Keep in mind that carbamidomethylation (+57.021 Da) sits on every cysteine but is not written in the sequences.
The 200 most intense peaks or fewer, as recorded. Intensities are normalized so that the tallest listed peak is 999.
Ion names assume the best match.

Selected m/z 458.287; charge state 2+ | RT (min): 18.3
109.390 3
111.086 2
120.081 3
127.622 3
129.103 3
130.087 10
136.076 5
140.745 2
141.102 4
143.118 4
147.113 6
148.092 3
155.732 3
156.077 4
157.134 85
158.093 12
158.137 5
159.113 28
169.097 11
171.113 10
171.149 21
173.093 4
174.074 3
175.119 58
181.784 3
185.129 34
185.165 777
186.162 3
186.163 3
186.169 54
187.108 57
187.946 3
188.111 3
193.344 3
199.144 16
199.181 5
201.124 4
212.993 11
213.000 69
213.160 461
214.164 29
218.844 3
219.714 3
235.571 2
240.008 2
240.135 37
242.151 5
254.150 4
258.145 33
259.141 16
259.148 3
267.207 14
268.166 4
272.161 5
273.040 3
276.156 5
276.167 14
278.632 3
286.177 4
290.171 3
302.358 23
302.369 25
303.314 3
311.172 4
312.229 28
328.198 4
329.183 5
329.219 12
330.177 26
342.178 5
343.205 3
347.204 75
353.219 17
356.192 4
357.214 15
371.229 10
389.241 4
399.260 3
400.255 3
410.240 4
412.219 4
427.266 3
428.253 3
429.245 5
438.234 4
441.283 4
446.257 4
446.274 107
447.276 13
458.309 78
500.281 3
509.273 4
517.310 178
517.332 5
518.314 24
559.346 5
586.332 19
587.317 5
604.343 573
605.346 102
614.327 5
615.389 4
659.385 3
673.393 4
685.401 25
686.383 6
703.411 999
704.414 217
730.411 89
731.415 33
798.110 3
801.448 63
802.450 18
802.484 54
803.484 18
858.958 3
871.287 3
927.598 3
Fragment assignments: y1 +R at 175.119, y2 +T at 276.167, y3 +A at 347.204, y4 +V at 446.274, y5 +A at 517.310, y6 +S at 604.343, y7 +V at 703.411, y8 +V at 802.484, b2 +LV at 213.160, b3 +V at 312.229, b4 +S at 399.260, y1-NH3 at 158.093, y2-NH3 at 259.141, y3-NH3 at 330.177, y4-NH3 at 429.245, y5-NH3 at 500.281, y6-H2O at 586.332, y6-NH3 at 587.317, y7-H2O at 685.401, y7-NH3 at 686.383, y7-H2O^2 at 343.205, a2 at 185.165, int. AV-CO at 143.118, int. VS-CO at 159.113, int. VS-H2O at 169.097, int. AV at 171.113, int. VV-CO at 171.149, int. AT at 173.093, int. VS at 187.108, int. VV at 199.144, int. VSA-H2O at 240.135, int. AVA at 242.151, int. VAT-H2O at 254.150, int. VSA at 258.145, int. VVS-H2O at 268.166, int. VAT at 272.161, int. VVS at 286.177, int. SAVA at 329.183, int. VVSA at 357.214, a2 iso1 at 186.169, int. VS iso1 at 188.111, b2 iso1 at 214.164, int. VSA iso1 at 259.148, y4 iso1 at 447.276, y5 iso1 at 518.314, y6 iso1 at 605.346, y7 iso1 at 704.414, y8 iso1 at 803.484
Sequences that fit:
  LVVSAVATR (99%)
Molecular formula: C40H74N12O12
Share of listed intensity explained: 84%
Order taken from the database: none

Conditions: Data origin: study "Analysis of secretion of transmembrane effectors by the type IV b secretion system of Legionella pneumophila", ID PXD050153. organism=Legionella pneumophila. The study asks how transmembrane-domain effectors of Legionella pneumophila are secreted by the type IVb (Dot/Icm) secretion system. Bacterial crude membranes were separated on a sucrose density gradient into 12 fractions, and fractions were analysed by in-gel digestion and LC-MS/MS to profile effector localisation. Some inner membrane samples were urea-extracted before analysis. Proteins were cut into peptides with trypsin. Fragmentation: HCD; instrument: Q Exactive.